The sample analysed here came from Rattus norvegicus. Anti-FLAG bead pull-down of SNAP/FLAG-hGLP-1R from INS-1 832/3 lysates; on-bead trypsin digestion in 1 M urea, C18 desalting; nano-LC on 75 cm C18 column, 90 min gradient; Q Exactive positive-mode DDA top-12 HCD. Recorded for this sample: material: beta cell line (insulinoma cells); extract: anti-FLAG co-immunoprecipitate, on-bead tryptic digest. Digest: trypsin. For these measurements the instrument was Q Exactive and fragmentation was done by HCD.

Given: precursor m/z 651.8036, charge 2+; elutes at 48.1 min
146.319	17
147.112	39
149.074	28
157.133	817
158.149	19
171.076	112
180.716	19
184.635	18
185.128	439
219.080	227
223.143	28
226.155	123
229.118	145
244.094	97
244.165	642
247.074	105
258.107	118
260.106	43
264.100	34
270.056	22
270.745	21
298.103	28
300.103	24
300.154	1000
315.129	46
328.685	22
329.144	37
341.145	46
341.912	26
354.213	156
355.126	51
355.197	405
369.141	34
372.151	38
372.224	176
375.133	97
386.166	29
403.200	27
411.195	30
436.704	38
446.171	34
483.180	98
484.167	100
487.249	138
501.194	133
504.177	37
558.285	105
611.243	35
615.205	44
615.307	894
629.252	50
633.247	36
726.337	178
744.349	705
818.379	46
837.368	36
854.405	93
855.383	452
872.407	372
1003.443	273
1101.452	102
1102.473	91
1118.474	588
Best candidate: ALDMQEGADQPK
Confidence: almost certain, 99%
Could also be: none close
Molecular formula: C53H87N15O21S | Monoisotopic mass: 1301.5922 Da | Mass error: +0.4 ppm | Cleavages seen: 10 of 11 | Protein: 6-phosphofructo-2-kinase/fructose-2,6-bisphosphatase 2 (Pfkfb2, Q9JJH5) | Residues: 500-511 | Taxon: Rattus norvegicus | Neutral mass: 1301.593 Da
What each peak is:
146.319	17 unknown
147.112	39 y1
149.074	28 unknown
157.133	817 a2
158.149	19 unknown
171.076	112 unknown
180.716	19 unknown
184.635	18 unknown
185.128	439 b2
219.080	227 DM-CO internal
223.143	28 unknown
226.155	123 y2-H2O
229.118	145 LD internal
244.094	97 DQ internal
244.165	642 y2
247.074	105 DM internal
258.107	118 QE internal
260.106	43 MQ internal
264.100	34 unknown
270.056	22 unknown
270.745	21 unknown
298.103	28 unknown
300.103	24 unknown
300.154	1000 b3
315.129	46 QEG internal
328.685	22 unknown
329.144	37 unknown
341.145	46 DQP internal
341.912	26 unknown
354.213	156 y3-H2O
355.126	51 unknown
355.197	405 y3-NH3
369.141	34 unknown
372.151	38 GADQ internal
372.224	176 y3
375.133	97 DMQ internal
386.166	29 QEGA internal
403.200	27 unknown
411.195	30 unknown
436.704	38 y8++
446.171	34 MQEG internal
483.180	98 unknown
484.167	100 unknown
487.249	138 y4
501.194	133 unknown
504.177	37 DMQE internal
558.285	105 y5
611.243	35 unknown
615.205	44 unknown
615.307	894 y6
629.252	50 unknown
633.247	36 unknown
726.337	178 y7-H2O
744.349	705 y7
818.379	46 unknown
837.368	36 unknown
854.405	93 y8-H2O
855.383	452 y8-NH3
872.407	372 y8
1003.443	273 y9
1101.452	102 y10-NH3
1102.473	91 unknown
1118.474	588 y10